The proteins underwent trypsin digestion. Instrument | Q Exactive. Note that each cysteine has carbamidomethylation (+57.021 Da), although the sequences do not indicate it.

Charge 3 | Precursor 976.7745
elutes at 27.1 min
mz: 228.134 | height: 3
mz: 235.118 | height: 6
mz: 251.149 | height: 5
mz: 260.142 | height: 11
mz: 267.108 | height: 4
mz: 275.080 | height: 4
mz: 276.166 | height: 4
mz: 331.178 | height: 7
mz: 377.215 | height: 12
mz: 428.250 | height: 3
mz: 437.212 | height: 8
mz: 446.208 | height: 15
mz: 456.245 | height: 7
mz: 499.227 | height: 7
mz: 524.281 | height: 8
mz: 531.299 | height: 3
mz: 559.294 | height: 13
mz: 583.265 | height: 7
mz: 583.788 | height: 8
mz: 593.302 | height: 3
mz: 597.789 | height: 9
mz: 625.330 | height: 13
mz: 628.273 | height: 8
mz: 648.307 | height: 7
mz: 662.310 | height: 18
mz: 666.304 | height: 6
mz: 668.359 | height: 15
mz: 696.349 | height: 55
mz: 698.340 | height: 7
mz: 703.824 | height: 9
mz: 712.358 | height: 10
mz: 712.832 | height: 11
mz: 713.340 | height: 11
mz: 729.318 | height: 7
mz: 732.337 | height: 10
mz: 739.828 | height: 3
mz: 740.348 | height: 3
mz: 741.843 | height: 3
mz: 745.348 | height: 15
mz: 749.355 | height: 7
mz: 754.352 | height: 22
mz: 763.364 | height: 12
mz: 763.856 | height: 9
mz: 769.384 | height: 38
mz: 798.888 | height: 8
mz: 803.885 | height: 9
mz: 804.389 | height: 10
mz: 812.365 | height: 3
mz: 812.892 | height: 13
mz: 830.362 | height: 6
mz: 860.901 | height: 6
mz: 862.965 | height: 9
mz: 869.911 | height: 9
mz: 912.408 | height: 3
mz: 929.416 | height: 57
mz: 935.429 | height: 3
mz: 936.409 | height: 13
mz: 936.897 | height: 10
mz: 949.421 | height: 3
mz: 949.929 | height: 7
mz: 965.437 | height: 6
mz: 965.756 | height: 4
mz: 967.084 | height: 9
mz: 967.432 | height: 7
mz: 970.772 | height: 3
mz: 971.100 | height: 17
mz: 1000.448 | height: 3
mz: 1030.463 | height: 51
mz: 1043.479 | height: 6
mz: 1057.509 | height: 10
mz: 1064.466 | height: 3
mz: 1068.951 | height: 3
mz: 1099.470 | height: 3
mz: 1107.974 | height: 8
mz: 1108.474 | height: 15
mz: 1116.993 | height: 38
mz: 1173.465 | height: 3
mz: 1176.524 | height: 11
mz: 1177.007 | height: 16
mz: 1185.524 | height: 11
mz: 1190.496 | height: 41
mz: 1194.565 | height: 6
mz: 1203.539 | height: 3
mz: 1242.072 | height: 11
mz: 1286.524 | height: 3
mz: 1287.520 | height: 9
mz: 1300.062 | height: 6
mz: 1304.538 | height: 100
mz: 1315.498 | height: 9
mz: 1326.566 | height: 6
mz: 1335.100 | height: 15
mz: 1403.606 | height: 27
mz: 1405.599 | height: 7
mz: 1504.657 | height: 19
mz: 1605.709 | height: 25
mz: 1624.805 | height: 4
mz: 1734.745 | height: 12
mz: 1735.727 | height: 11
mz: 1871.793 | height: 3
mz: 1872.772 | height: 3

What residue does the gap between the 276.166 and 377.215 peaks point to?
The interval measures 101.049 and matches threonine (T), residue mass 101.048.

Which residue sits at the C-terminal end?
It is arginine (R).

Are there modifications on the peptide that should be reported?
Negative.

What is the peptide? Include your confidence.
MKADIHPTYHETTVNCTCGSTFTTR, confident

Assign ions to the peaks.
int(HP) (235.118); int(IH) (251.149); b2 (260.142); int(HE) (267.108); int(NC) (275.080); y2 (276.166); b3 (331.178); y3 (377.215); int(KADI) (428.250); int(ADIH) (437.212); b4 (446.208); int(HPTY) (499.227); y4 (524.281); a5 (531.299); b5 (559.294); b10^2+ (597.789); y5 (625.330); int(PTYHE) (628.273); b11^2+ (662.310); a6 (668.359); b6 (696.349); b12-H2O^2+ (703.824); y6 (712.358); b12^2+ (712.832); b12^2+ M+1 (713.340); int(PTYHET) (729.318); b13-H2O^2+ (754.352); b13^2+ (763.364); y7 (769.384); b14-H2O^2+ (803.885); b14-NH3^2+ (804.389); b14^2+ (812.892); b15-H2O^2+ (860.901); b15^2+ (869.911); y8 (929.416); y16^2+ (936.409); b16^2+ (949.929); precursor-H2O^3+ (970.772); precursor-NH3^3+ (971.100); b17^2+ (1000.448); y9 (1030.463); b9 (1057.509); y19-H2O^2+ (1107.974); y19-NH3^2+ (1108.474); y19^2+ (1116.993); y10-NH3 (1173.465); y20-H2O^2+ (1176.524); y20-NH3^2+ (1177.007); y20^2+ (1185.524); y10 (1190.496); b10 (1194.565); y21^2+ (1242.072); y11-H2O (1286.524); y11-NH3 (1287.520); y11 (1304.538); y23-NH3^2+ (1326.566); y23^2+ (1335.100); y12 (1403.606); y13 (1504.657); y14 (1605.709); b14 (1624.805); y15 (1734.745); y16 (1871.793)

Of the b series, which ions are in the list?
b2, b3, b4, b5, b6, b9, b10, b11, b12, b13, b14, b15, b16 and b17.

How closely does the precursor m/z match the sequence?
Error in ppm: +0.6 (calculated m/z 976.7740).